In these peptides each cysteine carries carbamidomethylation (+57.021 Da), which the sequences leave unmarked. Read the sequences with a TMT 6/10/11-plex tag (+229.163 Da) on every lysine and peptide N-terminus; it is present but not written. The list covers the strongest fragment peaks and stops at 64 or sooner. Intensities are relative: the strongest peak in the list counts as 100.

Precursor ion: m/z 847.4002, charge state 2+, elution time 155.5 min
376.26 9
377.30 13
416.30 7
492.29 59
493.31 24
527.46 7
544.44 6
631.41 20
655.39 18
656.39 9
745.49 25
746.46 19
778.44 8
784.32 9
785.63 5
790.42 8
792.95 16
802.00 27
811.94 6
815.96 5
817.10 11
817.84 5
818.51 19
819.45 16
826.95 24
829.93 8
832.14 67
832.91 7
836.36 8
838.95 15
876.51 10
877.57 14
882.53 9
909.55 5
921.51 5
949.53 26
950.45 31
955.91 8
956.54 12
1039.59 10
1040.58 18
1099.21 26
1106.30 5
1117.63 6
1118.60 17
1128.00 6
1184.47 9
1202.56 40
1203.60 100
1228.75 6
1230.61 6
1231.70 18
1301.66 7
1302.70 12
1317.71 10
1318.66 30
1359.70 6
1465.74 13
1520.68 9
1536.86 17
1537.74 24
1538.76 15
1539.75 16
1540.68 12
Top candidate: unassigned
Precursor neutral mass: 1692.786 Da

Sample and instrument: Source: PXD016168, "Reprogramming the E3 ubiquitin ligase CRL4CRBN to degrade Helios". The sample was prepared from Homo sapiens. Recorded for this sample: run type: fraction series; strain: Jurkat; material: cells; health: T-cell acute lymphoblastic leukemia cell line; time: 4 hours; tmt channels: vehicle (DMSO) x3, ALV1 1 µM, ALV2 1 µM; fraction: 10. Enzyme used for proteolysis: trypsin. Data were collected with CID fragmentation on Orbitrap Fusion Lumos. Expect fragment mass errors of up to 0.5 m/z.